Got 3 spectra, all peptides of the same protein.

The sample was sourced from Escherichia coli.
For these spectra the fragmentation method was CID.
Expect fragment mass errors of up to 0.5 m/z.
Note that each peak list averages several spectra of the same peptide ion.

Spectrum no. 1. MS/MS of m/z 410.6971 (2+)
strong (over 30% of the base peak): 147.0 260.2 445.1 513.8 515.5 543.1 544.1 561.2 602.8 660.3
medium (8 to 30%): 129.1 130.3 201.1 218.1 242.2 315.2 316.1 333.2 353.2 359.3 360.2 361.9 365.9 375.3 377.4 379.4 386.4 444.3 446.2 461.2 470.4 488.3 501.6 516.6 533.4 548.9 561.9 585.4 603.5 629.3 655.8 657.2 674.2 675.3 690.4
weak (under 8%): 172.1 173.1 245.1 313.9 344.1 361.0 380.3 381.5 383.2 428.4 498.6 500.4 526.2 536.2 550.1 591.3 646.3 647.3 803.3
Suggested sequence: C(cam)GDEVIK (very strong)
Annotated peaks: 129.1: y1-H2O, 147.0: y1, 218.1: b2, 242.2: y2-H2O, 260.2: y2, 315.2: b3-H2O, 333.2: b3, 359.3: y3, 488.3: y4, 543.1: b5-H2O, 561.2: b5, 603.5: y5, 646.3: a6, 660.3: y6, 674.2: b6, 675.3: b6 isotope

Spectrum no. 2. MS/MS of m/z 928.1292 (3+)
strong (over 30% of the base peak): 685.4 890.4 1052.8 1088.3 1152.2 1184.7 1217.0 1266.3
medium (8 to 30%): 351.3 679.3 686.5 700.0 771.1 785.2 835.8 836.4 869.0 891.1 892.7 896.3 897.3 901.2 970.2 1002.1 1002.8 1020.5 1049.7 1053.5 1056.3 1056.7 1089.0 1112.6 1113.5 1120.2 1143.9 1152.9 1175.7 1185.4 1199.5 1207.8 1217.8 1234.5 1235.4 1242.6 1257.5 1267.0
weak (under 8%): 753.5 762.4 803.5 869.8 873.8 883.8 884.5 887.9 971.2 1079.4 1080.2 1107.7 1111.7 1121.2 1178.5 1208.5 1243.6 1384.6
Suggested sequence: GGHVEQATFWTGLRPM(ox)TPDGTPVVGR (very strong)
Annotated peaks: 351.3: b4, 679.3: b7, 685.4: y7, 686.5: y7 isotope, 700.0: y13++, 771.1: b14++, 785.2: y15++ or b22+++, 835.8: y16++, 890.4: y24+++, 897.3: y9, 1002.1: y18++, 1049.7: b19++, 1052.8: y19++, 1088.3: y20++, 1113.5: b10, 1152.2: y21++, 1207.8: y22-H2O++, 1217.0: y22++, 1242.6: y12, 1266.3: y23++, 1384.6: b13

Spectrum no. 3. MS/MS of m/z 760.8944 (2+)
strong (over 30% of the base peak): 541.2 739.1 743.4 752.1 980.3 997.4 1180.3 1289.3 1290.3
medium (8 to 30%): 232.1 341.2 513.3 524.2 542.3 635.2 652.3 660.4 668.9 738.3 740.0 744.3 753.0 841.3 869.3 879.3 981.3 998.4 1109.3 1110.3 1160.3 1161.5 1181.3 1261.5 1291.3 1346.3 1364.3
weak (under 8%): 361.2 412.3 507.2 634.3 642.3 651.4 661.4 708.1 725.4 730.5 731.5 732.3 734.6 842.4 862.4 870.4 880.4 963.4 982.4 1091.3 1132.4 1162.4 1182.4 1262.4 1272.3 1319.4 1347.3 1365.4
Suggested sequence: ALRAETNIQYEGR (very strong)
Annotated peaks: 232.1: y2, 341.2: b3, 361.2: y3, 412.3: b4, 507.2: y4-NH3, 513.3: a5, 524.2: y4 or b5-NH3, 541.2: b5, 542.3: b5 isotope, 634.3: y5-H2O, 635.2: y5-NH3, 642.3: b6, 652.3: y5, 668.9: y11++, 725.4: y12++, 738.3: b7-H2O, 752.1: p-H2O++, 841.3: a8, 862.4: y7-NH3, 869.3: b8, 870.4: b8 isotope, 879.3: y7, 880.4: y7 isotope, 963.4: y8-NH3, 980.3: y8, 981.3: y8 isotope, 997.4: b9, 998.4: b9 isotope, 1091.3: y9-H2O, 1109.3: y9, 1110.3: y9 isotope, 1132.4: a10, 1160.3: b10, 1161.5: b10 isotope, 1180.3: y10, 1181.3: y10 isotope, 1261.5: a11, 1289.3: b11, 1290.3: b11 isotope, 1319.4: y11-NH3, 1346.3: b12, 1347.3: b12 isotope

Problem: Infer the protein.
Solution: D-amino acid dehydrogenase (dadA, P0A6J5).

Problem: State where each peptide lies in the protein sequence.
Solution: ALRAETNIQYEGR (121-133), CGDEVIK (239-245), GGHVEQATFWTGLRPMTPDGTPVVGR (342-367).

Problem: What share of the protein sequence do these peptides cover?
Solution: Covered: 46 of 432 residues = 11%.